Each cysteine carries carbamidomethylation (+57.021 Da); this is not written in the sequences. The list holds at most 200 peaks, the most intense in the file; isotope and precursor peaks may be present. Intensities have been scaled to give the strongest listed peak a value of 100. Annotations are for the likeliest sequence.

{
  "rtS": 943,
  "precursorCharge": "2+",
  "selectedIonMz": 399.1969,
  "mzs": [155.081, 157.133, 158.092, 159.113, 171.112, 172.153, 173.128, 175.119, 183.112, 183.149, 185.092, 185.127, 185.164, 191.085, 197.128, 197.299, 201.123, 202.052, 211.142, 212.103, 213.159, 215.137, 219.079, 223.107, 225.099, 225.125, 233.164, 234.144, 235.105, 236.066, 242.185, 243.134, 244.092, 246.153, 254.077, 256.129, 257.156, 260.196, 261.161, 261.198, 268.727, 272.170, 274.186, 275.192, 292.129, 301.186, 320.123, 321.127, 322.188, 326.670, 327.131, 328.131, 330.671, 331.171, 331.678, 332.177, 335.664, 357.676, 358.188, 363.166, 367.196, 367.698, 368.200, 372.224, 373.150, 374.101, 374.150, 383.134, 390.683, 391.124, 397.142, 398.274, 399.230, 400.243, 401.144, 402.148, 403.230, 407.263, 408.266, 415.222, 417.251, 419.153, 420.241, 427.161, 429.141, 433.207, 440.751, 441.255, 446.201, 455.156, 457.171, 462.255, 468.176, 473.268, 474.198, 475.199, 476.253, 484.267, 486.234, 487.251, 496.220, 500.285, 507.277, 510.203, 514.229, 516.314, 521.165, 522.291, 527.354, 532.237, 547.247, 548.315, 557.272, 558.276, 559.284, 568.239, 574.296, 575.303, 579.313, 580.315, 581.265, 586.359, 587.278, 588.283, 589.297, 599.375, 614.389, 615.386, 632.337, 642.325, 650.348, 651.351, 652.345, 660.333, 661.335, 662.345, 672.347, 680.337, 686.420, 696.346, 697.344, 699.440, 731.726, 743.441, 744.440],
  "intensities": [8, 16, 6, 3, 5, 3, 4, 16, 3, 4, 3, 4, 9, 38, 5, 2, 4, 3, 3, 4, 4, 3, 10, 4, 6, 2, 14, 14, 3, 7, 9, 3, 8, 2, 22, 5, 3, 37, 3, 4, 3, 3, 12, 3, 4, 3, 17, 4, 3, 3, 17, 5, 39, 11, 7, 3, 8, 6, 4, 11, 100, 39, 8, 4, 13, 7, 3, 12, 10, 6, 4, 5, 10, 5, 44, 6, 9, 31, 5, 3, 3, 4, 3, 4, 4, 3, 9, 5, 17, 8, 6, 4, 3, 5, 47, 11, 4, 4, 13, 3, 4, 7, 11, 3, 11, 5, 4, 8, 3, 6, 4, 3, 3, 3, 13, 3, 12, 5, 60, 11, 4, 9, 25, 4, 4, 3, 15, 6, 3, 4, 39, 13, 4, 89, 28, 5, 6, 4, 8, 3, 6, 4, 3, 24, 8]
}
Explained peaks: 155.081 b2-CH4SO | 191.085 a2 | 212.103 b3-CH4SO | 219.079 b2 | 242.185 y2-H2O | 244.092 AGD internal | 260.196 y2 | 261.198 y2 13C | 320.123 GDF internal | 321.127 GDF internal 13C | 327.131 b4-CH4SO | 328.131 b4-CH4SO 13C | 367.196 precursor-CH4SO^2 | 367.698 precursor-CH4SO^2 13C | 368.200 precursor-CH4SO^2 13C2 | 390.683 precursor-NH3^2 | 391.124 b4 | 407.263 y3 | 408.266 y3 13C | 433.207 GDFL internal | 474.198 b5-CH4SO | 475.199 b5-CH4SO 13C | 522.291 y4 | 579.313 y5 | 580.315 y5 13C | 587.278 b6-CH4SO | 588.283 b6-CH4SO 13C | 632.337 y6-H2O | 650.348 y6 | 651.351 y6 13C
Match: M[Oxidation]AGDFLK - almost certain
Bond coverage: 5 of 6
Order not shown by the fragments: L6-K7

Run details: The sample was sourced from Nicotiana benthamiana. Sample conditions: material: leaf; treatment: biotin labelling; extract: streptavidin enrichment of biotinylated proteins. Proteins were digested with trypsin. The instrument in this experiment was Q Exactive; ions were fragmented by HCD.